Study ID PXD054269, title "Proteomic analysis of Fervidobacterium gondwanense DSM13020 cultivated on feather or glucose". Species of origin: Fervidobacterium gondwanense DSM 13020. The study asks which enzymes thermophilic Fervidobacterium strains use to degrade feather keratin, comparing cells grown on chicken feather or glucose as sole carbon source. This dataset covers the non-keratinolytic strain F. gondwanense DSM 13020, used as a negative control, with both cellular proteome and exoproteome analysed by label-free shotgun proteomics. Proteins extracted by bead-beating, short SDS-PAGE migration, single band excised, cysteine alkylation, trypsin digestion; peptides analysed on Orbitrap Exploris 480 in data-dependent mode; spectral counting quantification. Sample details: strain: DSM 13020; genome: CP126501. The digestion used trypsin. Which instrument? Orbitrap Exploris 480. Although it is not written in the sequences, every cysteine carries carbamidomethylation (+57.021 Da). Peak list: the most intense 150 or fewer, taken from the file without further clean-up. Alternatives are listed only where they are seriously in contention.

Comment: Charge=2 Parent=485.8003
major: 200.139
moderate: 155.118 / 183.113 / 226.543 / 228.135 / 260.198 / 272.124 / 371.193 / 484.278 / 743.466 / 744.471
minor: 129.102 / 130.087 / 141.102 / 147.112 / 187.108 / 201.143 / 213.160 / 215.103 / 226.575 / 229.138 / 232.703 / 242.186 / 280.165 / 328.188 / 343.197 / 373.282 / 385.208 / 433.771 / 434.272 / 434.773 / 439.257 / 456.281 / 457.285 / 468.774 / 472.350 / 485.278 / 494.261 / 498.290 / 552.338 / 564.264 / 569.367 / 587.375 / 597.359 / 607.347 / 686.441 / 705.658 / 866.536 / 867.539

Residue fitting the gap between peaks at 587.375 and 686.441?
A residue mass of 99.068, that of valine (V), matches the observed gap of 99.066.

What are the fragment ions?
[(147.11, "y1 +K"), (260.20, "y2 +L"), (373.28, "y3 +L"), (472.35, "y4 +V"), (587.38, "y5 +D"), (686.44, "y6 +V"), (743.47, "y7 +G"), (228.14, "b2 +NI"), (129.10, "y1-H2O"), (130.09, "y1-NH3"), (242.19, "y2-H2O"), (569.37, "y5-H2O"), (200.14, "a2"), (187.11, "int. VD-CO"), (213.16, "int. VL"), (215.10, "int. VD"), (272.12, "int. GVD"), (328.19, "int. DVL"), (371.19, "int. GVDV"), (385.21, "int. IGVD"), (201.14, "a2 isotope"), (229.14, "b2 isotope"), (744.47, "y7 isotope")]

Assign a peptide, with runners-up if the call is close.
NIGVDVLLK - confident

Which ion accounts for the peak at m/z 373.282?
m/z: 373.282 | Ion: y3 | Description: the last 3 residues (LLK), charge 1+

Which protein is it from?
Elongation factor G (SAMN02745226_00200, A0A1M7RV98), residues 250 to 258.

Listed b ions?
b2.

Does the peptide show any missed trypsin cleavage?
None were missed.